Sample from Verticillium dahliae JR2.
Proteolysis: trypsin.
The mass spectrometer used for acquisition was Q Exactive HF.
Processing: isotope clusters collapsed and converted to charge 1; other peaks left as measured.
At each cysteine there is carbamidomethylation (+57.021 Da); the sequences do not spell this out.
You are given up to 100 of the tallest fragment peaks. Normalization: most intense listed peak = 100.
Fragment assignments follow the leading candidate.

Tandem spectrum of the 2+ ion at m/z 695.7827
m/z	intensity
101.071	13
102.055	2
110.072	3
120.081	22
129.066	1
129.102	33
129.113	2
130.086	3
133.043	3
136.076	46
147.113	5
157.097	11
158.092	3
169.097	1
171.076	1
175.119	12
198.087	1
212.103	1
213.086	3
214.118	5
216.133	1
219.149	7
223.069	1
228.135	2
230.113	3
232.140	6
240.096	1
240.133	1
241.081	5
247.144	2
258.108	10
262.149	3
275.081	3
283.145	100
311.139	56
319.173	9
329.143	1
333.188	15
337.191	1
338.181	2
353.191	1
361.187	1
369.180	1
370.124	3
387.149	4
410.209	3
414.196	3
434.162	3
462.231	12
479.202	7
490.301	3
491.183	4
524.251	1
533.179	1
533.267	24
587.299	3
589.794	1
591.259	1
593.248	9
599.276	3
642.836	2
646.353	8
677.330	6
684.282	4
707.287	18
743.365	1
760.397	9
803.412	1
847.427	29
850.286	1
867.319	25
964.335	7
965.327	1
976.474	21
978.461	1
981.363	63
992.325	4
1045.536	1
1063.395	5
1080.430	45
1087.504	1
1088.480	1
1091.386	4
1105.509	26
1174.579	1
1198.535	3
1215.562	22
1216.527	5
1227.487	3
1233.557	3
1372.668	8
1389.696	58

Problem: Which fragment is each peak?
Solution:
m/z 120.081: imm. F
m/z 129.113: imm. R
m/z 133.043: imm. C(cam)
m/z 136.076: imm. Y
m/z 158.092: y1-NH3
m/z 175.119: y1
m/z 214.118: int VN
m/z 219.149: int FV-CO
m/z 247.144: int FV
m/z 262.149: y2
m/z 275.081: int NC
m/z 283.145: a2
m/z 311.139: b2
m/z 319.173: y3
m/z 361.187: int FVN
m/z 410.209: b3
m/z 434.162: y7++
m/z 479.202: y4
m/z 491.183: y8++
m/z 524.251: b4
m/z 593.248: y5
m/z 684.282: b5
m/z 707.287: y6
m/z 850.286: y7-NH3
m/z 867.319: y7
m/z 964.335: y8-NH3
m/z 981.363: y8
m/z 1063.395: y9-NH3
m/z 1080.430: y9
m/z 1227.487: y10

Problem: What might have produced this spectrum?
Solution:
* YFVNCNNCGSR	99%

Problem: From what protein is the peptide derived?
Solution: Translation initiation factor IF2/IF5 domain-containing protein (BJF96_g7250, A0AA44WDA5), residues 287 to 297; it is shared, with other genes numbering 1.